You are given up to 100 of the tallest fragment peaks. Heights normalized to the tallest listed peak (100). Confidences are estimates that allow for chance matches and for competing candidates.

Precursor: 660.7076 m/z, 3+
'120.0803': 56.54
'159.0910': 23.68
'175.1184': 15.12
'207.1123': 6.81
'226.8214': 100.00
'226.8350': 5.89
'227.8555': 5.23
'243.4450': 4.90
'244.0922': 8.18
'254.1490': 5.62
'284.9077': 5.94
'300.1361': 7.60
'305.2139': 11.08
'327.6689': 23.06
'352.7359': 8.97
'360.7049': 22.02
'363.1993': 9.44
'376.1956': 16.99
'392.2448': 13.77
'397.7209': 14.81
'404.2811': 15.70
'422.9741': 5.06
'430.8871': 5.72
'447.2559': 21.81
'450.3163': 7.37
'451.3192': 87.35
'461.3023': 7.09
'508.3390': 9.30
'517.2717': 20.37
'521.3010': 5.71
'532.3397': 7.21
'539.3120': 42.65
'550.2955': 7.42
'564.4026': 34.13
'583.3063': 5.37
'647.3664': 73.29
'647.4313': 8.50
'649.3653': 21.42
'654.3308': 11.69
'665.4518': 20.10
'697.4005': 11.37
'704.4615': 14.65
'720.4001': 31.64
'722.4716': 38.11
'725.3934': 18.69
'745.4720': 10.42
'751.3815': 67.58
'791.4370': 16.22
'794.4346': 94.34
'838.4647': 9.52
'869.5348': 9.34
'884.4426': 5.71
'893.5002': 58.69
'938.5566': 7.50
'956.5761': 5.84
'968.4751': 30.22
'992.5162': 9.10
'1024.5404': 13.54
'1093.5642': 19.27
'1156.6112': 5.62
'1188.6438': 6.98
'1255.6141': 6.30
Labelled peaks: {"120.0803": "F immonium", "244.0922": "int(GAD)", "305.2139": "cleaved tag", "352.7359": "y4-H2O^2+", "404.2811": "b1", "451.3192": "y1", "461.3023": "b2", "532.3397": "b3", "564.4026": "y2", "647.3664": "b4", "665.4518": "y3", "704.4615": "y4-H2O", "722.4716": "y4", "794.4346": "b5", "869.5348": "y5", "893.5002": "b6", "938.5566": "y6-H2O", "956.5761": "y6", "1024.5404": "b7", "1093.5642": "b8-H2O"}
Assignment: [TMTpro]-VGADFVMSFGTIK[TMTpro]
Est. probability: 99%
Competing matches: none close
Mods: a TMTpro tag on the N-terminus and a TMTpro tag on K13 | Elemental formula: C79[13C]14H148N16[15N]4O24S | Monoisotopic mass: 1979.1047 Da | Error: -1.9 ppm | Matched intensity: 46% | Bond coverage: 12 of 12 | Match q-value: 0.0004 | Protein: Elongation factor G 1 (fusA1, Q6MJ13) | Location: 145-157 | Precursor neutral mass: 1979.101 Da | Order not shown by the fragments: none
Probable second peptide in the scan: [TMTpro]-SFWQDFLPHLNDR (3+, m/z 660.34): y1 175.1184, y4 517.2717, b2 539.3120, y5 654.3308, b3 725.3934, y6 751.3815, b5 968.4751

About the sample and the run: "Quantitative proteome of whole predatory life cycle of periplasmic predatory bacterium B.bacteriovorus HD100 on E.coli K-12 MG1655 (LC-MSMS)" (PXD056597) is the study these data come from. The sample was obtained from Bdellovibrio bacteriovorus HD100. Conditions of this sample: strain: HD100 and K-12 MG1655; material: cell pellet; genotype: wild type; medium: Ca/HEPES buffer. The digesting enzyme was trypsin. Acquisition was done on Orbitrap Fusion Lumos.